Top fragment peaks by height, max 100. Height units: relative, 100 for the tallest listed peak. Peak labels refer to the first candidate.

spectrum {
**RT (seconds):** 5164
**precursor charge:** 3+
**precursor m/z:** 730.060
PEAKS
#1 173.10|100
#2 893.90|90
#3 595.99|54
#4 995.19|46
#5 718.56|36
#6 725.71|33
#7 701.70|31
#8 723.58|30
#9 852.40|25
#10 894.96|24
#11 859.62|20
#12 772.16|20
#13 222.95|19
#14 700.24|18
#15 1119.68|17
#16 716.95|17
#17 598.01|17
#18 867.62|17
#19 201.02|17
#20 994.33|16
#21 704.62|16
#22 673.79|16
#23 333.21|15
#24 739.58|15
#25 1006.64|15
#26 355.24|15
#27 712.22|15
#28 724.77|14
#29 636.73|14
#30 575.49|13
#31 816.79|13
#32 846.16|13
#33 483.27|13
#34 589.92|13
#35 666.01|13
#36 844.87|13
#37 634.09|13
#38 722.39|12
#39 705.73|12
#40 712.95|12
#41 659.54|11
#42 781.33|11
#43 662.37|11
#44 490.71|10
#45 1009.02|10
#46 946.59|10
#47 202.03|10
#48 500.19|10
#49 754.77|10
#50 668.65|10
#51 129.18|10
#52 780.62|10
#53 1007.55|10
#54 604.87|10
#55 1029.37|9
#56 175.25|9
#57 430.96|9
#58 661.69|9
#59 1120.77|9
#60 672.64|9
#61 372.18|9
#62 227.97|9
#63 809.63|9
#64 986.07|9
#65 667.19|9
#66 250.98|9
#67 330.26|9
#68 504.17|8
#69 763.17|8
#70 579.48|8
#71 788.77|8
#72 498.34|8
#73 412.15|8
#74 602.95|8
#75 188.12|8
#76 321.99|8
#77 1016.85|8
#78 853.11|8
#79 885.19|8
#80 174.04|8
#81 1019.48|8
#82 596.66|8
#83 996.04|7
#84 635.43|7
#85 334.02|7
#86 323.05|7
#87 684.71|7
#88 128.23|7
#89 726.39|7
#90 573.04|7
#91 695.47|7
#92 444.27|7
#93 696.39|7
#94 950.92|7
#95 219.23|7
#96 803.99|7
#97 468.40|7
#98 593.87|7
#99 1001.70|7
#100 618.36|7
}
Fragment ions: a2 (173.10), y16^2 (893.90), y16^3 (595.99), y8 (859.62), y10 (1119.68), b2 (201.02), y3 (333.21), y9 (1006.64), b5 (500.19), y14^2 (780.62), y1 (175.25), y10 iso1 (1120.77), y4-NH3 (444.27), y17^2 (950.92)
First choice: TVSDPEQQALLFGQ[Deamidated]VLKGTR (strong, 90%)
Modified residues: deamidation on Q14; Formula: C96H158N26O32; Cleavages seen: 10 of 19; Protein: Acyl-CoA dehydrogenase (TK0001_1882, A0A2N9AM92); Taxon: Methylorubrum extorquens; Neutral mass: 2187.158 Da

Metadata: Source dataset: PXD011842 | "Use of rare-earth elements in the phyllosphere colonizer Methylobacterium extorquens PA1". Taxonomy: Methylorubrum extorquens PA1. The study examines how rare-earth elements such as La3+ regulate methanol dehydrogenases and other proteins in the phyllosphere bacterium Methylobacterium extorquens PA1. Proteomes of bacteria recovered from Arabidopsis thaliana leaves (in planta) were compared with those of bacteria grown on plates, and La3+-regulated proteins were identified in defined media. Recorded for this sample: strain: PA1; material: bacterial cells; setting: in planta (Arabidopsis thaliana phyllosphere). Peptides were produced with trypsin as the protease. Instrument used: Orbitrap Fusion. Fragmentation used: HCD. Fragment m/z values are accurate only to about 0.5.